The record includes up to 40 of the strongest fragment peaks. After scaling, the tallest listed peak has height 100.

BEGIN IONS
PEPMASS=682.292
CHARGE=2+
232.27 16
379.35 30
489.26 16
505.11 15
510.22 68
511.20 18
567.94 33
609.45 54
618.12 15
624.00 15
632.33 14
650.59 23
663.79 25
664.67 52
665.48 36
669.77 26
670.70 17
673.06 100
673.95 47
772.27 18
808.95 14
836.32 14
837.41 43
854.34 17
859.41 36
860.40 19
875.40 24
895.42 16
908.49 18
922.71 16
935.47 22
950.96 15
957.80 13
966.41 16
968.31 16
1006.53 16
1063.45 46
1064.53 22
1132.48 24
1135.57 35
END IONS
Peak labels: [(232.27, "y2"), (379.35, "y3"), (505.11, "b5"), (510.22, "y4"), (511.20, "y4+i"), (567.94, "y10^2"), (609.45, "y5"), (673.06, "prec-H2O^2"), (772.27, "y6"), (836.32, "b8-H2O"), (854.34, "b8"), (859.41, "y7"), (860.40, "y7+i"), (968.31, "b9-NH3"), (1006.53, "y8"), (1063.45, "y9"), (1064.53, "y9+i"), (1132.48, "b10")]
Hits:
1) DNAGM[Oxidation]SYVMFGR - near certain, 99%
Formula: C57H86N16O19S2
Explained intensity: 52%
Backbone bonds with an ion: 9 of 11
Order taken from the database: D1-N2, G11-R12

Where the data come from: The study covers Bathymodiolus thermophilus and Bathymodiolus azoricus. Sample details: material: gill tissue. Enzyme: trypsin. Fragment m/z values are accurate only to about 0.5.